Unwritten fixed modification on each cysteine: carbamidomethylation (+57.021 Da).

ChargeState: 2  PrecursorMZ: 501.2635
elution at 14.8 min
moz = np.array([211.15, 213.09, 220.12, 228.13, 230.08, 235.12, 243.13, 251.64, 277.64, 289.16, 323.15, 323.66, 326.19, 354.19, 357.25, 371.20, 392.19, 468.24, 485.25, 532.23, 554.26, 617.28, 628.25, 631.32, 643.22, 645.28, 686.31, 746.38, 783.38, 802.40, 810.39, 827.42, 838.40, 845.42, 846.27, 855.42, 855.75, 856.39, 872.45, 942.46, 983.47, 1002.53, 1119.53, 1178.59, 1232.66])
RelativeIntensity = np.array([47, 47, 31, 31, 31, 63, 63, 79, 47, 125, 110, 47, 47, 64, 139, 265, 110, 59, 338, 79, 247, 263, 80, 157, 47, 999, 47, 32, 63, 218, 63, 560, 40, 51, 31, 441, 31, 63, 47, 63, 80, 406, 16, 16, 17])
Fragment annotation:
- int DN, 230.08
- b4^2, 243.13
- b5^2, 323.15
- y3, 357.25
- b3, 371.20
- b4, 485.25
- b5-NH3, 628.25
- y5, 631.32
- b5, 645.28
- y7-H2O, 827.42
- b7-NH3, 838.40
- y7, 845.42
- b7, 855.42
Possible peptides:
1. RVDNCPIK [0.95]
PTMs: only the fixed ones; Precursor mass error: +0.0 ppm; Intensity explained: 55%; Backbone bonds with an ion: 5 of 7; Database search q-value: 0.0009; Neutral mass: 1000.512 Da

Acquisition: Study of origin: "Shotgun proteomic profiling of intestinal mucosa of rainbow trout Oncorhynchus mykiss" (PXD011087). The biological source of the sample is Oncorhynchus mykiss. Experimental condition: material: posterior intestinal mucosa; treatment: Yersinia ruckeri biotype 1 (CSF007-82) bath exposure; time: 3 days post exposure; extract: FASP tryptic digest. The sample was digested using trypsin. The instrument in this experiment was TripleTOF 5600.